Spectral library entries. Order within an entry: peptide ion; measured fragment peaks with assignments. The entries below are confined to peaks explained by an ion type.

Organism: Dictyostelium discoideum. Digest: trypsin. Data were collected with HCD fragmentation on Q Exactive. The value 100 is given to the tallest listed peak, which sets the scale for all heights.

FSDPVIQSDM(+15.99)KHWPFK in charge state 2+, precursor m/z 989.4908
> [147.11,19.2] <y1>
> [159.09,5.1] <immonium W>
> [169.13,38.2] <internal PV-CO>
> [197.13,38.8] <internal PV>
> [217.13,8.2] <internal PF-CO>
> [245.13,9.3] <internal PF>
> [294.18,8.2] <y2>
> [296.15,6.6] <internal HW-CO>
> [310.21,18.5] <internal PVI>
> [312.16,18.1] <internal DPV>
> [324.15,6.5] <internal HW>
> [332.12,9.3] <b3-H2O>
> [350.13,30.0] <b3>
> [391.23,100.0] <y3>
> [399.19,7.7] <internal SDPV>
> [438.27,6.7] <internal PVIQ>
> [447.19,24.3] <b4>
> [518.26,21.7] <a5>
> [546.26,37.8] <b5>
> [577.31,25.6] <y4>
> [641.33,7.0] <b6-H2O>
> [659.34,25.3] <b6>
> [714.38,7.7] <y5>
> [782.92,41.1] <y13-CH4SO++>
> [806.40,8.1] <y13-NH3++>
> [814.92,39.3] <y13++>
> [815.42,51.0] <y13++ isotope>
> [1040.54,7.7] <y8-CH4SO>
> [1104.52,18.0] <y8>
> [1127.57,25.6] <y9-CH4SO>
> [1191.57,28.1] <y9>
> [1255.63,21.6] <y10-CH4SO>
> [1302.61,17.5] <y10-NH3>
> [1319.63,35.6] <y10>
> [1368.71,18.4] <y11-CH4SO>
> [1383.65,9.4] <b12-H2O>
P(correct): 0.99